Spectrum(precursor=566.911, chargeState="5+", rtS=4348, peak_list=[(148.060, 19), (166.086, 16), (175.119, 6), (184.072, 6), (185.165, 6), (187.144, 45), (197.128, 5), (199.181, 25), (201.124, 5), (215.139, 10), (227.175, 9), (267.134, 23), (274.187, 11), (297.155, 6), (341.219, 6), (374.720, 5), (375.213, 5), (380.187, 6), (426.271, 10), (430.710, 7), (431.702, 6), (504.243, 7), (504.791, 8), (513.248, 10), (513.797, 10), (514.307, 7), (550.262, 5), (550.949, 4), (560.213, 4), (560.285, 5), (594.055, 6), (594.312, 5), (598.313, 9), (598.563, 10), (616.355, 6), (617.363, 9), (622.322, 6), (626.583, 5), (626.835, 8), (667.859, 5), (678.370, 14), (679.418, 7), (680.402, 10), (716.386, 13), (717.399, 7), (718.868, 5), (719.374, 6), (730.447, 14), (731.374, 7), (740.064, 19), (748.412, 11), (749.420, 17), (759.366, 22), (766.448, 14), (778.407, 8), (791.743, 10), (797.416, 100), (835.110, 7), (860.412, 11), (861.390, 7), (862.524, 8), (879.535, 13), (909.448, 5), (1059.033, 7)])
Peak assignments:
- 175.119: y1
- 199.181: a2
- 227.175: b2
- 274.187: y2
- 616.355: y15+++
- 678.370: y17+++
- 716.386: y18+++
- 740.064: y19+++
- 778.407: y20+++
- 797.416: y21+++
- 835.110: y22+++
Proposed sequence: LLTIGDANGEIQRHAEQQALRLEVR (0.90)
Chemical formula: C120H204N40O39
Backbone bonds with an ion: 10 of 24
Protein's organism: Homo sapiens

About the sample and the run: The material is from Homo sapiens. The proteins were cleaved with trypsin. Frag. method: HCD.